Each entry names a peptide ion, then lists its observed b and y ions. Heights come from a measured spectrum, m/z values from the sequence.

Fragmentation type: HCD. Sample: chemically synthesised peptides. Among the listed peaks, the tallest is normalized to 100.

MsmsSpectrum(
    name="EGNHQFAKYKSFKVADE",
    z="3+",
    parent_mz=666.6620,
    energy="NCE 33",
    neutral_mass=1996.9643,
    mz_values=np.array([148.060, 187.071, 263.087, 301.114, 334.124, 438.173, 456.720, 538.251, 543.777, 561.288, 566.232, 602.299, 607.824, 643.343, 708.356, 713.300, 716.877, 719.349, 780.906, 783.397, 784.337, 795.388, 832.931, 849.436, 868.449, 912.432, 923.483, 925.963, 1086.547]),
    intensity_values=np.array([100, 34, 96, 5, 18, 25, 10, 20, 16, 35, 38, 55, 10, 20, 25, 32, 23, 16, 14, 27, 51, 73, 20, 17, 15, 19, 48, 10, 26]),
    ann=["y1", "b2", "y2", "b3", "y3", "b4", "b8 2+", "b9 2+", "y9 2+", "y5", "b5", "b10 2+", "y10 2+", "y11 2+", "y6", "b6", "y12 2+", "b12 2+", "y13 2+", "b13 2+", "b7", "y7", "b14 2+", "y14 2+", "b15 2+", "b8", "y8", "b16 2+", "y9"]
)

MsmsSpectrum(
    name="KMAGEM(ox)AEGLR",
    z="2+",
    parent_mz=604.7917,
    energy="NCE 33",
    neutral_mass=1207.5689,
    mz_values=np.array([175.119, 260.143, 331.180, 345.224, 346.673, 388.201, 474.267, 475.224, 517.244, 540.744, 545.304, 692.340, 821.382, 864.359, 878.404, 921.380, 949.441, 1034.464, 1080.481]),
    intensity_values=np.array([20, 20, 13, 26, 2, 3, 8, 5, 3, 5, 16, 13, 7, 5, 36, 2, 100, 2, 54]),
    ann=["y1", "b2", "b3", "y3", "y6 2+", "b4", "y4", "y9 2+", "b5", "y10 2+", "y5", "y6", "y7", "b8", "y8", "b9", "y9", "b10", "y10"]
)

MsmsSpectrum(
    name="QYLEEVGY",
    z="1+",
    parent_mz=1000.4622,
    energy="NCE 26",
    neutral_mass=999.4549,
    mz_values=np.array([182.081, 239.103, 292.129, 338.171, 405.213, 467.214, 534.256, 596.256, 663.298, 709.340, 762.367, 819.388]),
    intensity_values=np.array([4, 12, 46, 15, 56, 8, 48, 12, 100, 13, 73, 25]),
    ann=["y1", "y2", "b2", "y3", "b3", "y4", "b4", "y5", "b5", "y6", "b6", "b7"]
)

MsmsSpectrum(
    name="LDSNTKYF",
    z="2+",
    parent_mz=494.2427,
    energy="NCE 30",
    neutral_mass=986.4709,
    mz_values=np.array([166.086, 229.118, 329.150, 457.245, 558.292, 672.335, 759.367, 874.394]),
    intensity_values=np.array([86, 100, 26, 23, 20, 14, 77, 81]),
    ann=["y1", "b2", "y2", "y3", "y4", "y5", "y6", "y7"]
)

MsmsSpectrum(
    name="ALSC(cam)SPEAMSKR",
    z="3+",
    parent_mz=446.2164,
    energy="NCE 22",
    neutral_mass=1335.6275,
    mz_values=np.array([185.128, 272.160, 296.665, 390.246, 409.713, 453.229, 521.286, 533.244, 576.760, 592.324, 633.302, 818.419, 905.451]),
    intensity_values=np.array([12, 1, 2, 1, 4, 9, 1, 10, 100, 1, 4, 5, 3]),
    ann=["b2", "b3", "y5 2+", "y3", "y7 2+", "y8 2+", "y4", "y9 2+", "y10 2+", "y5", "y11 2+", "y7", "y8"]
)

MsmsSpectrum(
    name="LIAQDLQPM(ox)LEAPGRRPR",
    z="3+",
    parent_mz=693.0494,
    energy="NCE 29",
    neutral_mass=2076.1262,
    mz_values=np.array([175.119, 227.175, 272.172, 298.213, 405.246, 426.271, 469.768, 526.310, 541.298, 599.827, 648.354, 654.382, 712.383, 768.925, 782.441, 809.485, 826.438, 890.468, 925.986, 982.528]),
    intensity_values=np.array([2, 39, 3, 8, 6, 1, 1, 2, 5, 1, 62, 1, 24, 36, 1, 2, 44, 27, 100, 5]),
    ann=["y1", "b2", "y2", "b3", "y7 2+", "b4", "y8 2+", "y9 2+", "b5", "y10 2+", "y11 2+", "b6", "y12 2+", "y13 2+", "b7", "y7", "y14 2+", "y15 2+", "y16 2+", "y17 2+"]
)

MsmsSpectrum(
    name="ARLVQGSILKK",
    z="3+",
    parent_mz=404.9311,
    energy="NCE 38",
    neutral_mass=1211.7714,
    mz_values=np.array([147.113, 194.650, 228.146, 251.192, 275.208, 284.682, 294.708, 323.218, 341.230, 388.292, 440.298, 501.376, 568.357, 588.408, 625.378, 645.429, 712.410]),
    intensity_values=np.array([29, 1, 100, 2, 52, 1, 2, 2, 82, 30, 71, 7, 6, 4, 9, 8, 5]),
    ann=["y1", "y3 2+", "b2", "y4 2+", "y2", "b5 2+", "y5 2+", "y6 2+", "b3", "y3", "b4", "y4", "b5", "y5", "b6", "y6", "b7"]
)